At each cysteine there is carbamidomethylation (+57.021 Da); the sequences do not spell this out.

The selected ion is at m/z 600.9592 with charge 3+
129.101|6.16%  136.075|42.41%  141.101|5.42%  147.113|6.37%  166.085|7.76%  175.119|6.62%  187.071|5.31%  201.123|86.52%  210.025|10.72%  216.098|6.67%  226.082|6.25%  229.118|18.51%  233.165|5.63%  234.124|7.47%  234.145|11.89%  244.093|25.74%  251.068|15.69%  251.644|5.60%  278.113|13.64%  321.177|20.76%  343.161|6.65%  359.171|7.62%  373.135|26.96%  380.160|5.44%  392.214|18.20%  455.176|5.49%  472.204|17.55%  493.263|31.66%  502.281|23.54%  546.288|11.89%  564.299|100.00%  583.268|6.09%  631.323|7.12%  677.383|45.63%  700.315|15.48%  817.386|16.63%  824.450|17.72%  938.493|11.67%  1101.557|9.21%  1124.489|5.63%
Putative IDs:
* DINEEVYNFLATASSK, confident, 99%
PTMs: none; Precursor mass error: -1.1 ppm; Bonds covered: 13 of 15; Precursor neutral mass: 1799.856 Da
Assignments:
129.101 → y1-H2O+
136.075 → imm Y
147.113 → y1+
201.123 → a2+
216.098 → int(NE-CO)
226.082 → int(NE-H2O)
229.118 → b2+
234.145 → y2+
244.093 → int(NE)
278.113 → int(YN)
321.177 → y3+
343.161 → b3+
373.135 → int(NEE)
392.214 → y4+
455.176 → b4-NH3+
472.204 → b4+
493.263 → y5+
546.288 → y6-H2O+
564.299 → y6+
677.383 → y7+
700.315 → b6+
824.450 → y8+
938.493 → y9+
1101.557 → y10+
1124.489 → b9+

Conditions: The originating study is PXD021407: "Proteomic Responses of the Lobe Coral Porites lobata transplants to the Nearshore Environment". Sample origin: Porites lobata. The sample: material: coral fragment; extract: host S9 post-mitochondrial protein fraction, tryptic digest. The digest was prepared with trypsin. Note that the data were acquired on Q Exactive with HCD fragmentation.